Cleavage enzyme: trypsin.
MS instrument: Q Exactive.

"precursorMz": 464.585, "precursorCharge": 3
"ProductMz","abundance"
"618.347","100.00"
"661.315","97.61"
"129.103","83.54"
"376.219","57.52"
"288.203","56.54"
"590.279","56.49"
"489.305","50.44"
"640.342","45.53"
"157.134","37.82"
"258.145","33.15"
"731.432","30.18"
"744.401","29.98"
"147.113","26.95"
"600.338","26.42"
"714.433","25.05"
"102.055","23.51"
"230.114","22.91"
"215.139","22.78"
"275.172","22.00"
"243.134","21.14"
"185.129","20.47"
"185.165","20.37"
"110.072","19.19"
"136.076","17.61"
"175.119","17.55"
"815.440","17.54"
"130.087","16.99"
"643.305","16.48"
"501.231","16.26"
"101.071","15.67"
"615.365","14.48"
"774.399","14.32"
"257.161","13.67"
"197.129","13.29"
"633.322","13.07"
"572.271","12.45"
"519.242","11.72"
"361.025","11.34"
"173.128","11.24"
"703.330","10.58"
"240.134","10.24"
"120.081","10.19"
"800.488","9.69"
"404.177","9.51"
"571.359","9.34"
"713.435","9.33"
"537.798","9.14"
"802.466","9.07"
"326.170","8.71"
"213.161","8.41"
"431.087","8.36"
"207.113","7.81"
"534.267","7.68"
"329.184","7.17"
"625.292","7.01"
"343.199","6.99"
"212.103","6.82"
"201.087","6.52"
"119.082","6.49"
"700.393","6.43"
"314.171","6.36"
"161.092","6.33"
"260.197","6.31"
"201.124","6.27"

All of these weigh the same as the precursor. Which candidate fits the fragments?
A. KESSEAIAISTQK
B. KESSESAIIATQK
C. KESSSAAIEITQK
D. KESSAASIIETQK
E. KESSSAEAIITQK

Chosen: C (KESSSAAIEITQK). Matching b and y ions: 4 for A, 4 for B, 12 for C, 8 for D and 8 for E.

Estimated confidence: 99%
Explained peaks: 101.07 Q immonium, 102.06 E immonium, 129.10 y1-H2O, 130.09 y1-NH3, 147.11 y1, 157.13 internal-AI-CO, 185.13 internal-AI, 197.13 internal-IT-H2O, 212.10 internal-TQ-H2O, 215.14 internal-IT, 230.11 internal-TQ, 240.13 b2-H2O, 243.13 internal-IE, 257.16 y2-H2O, 258.15 b2, 275.17 y2, 314.17 internal-AIE, 343.20 internal-ITQ, 376.22 y3, 489.31 y4, 501.23 b5-H2O, 519.24 b5, 572.27 b6-H2O, 590.28 b6, 600.34 y5-H2O, 618.35 y5, 633.32 a7, 643.31 b7-H2O, 661.32 b7, 731.43 y6, 774.40 b8, 802.47 y7